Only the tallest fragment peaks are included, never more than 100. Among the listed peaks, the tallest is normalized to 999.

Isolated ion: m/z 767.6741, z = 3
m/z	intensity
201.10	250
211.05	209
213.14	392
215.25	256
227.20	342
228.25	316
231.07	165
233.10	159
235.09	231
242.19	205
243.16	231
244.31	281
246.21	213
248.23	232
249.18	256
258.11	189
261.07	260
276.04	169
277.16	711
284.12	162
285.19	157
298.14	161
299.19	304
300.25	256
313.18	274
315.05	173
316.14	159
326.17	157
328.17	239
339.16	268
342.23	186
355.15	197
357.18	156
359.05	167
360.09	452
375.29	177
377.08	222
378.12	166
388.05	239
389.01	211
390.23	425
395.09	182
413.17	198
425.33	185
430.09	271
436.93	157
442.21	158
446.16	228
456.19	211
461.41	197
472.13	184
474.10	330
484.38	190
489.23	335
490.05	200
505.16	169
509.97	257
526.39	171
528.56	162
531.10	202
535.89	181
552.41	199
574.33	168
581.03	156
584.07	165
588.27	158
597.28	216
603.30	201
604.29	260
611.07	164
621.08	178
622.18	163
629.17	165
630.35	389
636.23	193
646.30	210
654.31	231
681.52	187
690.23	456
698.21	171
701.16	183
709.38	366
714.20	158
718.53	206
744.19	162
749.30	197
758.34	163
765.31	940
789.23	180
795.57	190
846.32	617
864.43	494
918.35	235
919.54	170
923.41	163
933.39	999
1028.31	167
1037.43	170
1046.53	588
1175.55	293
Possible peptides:
  INAMAEAC[Carbamidomethyl]GVEC[Carbamidomethyl]MVGSMIETK - secure, 99%
PTMs: carbamidomethylation on C8 and carbamidomethylation on C12 | Formula: C92H157N25O33S5 | Precursor mass error: +1.1 ppm | Explained intensity: 15% | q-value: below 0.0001 | Protein match: L-Ala-D/L-Glu epimerase (ykfB, O34508) | Organism: Bacillus subtilis | Neutral mass: 2300.000 Da | Stretches of unproven order: I1-N2, A5-E6, A7-G9, V10-M13, G15-I18, T20-K21
Explained peaks:
248.23 y2
299.19 b3
377.08 y3
413.17 b4-17
430.09 b4
630.35 b6
765.31 y7
864.43 y8
918.35 b9
919.54 b9 M+1
1037.43 y19(2+)

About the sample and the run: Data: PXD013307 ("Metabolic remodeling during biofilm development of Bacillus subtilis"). Species sampled: Bacillus subtilis subsp. subtilis NCIB 3610 = ATCC 6051 = DSM 10. Recorded for this sample: strain: NCIB 3610; material: pellicle biofilm cells; time: 28 h. Protease for the digest: trypsin. Ions fragmented via HCD. Fragment masses are of low resolution, good to about 0.5 m/z.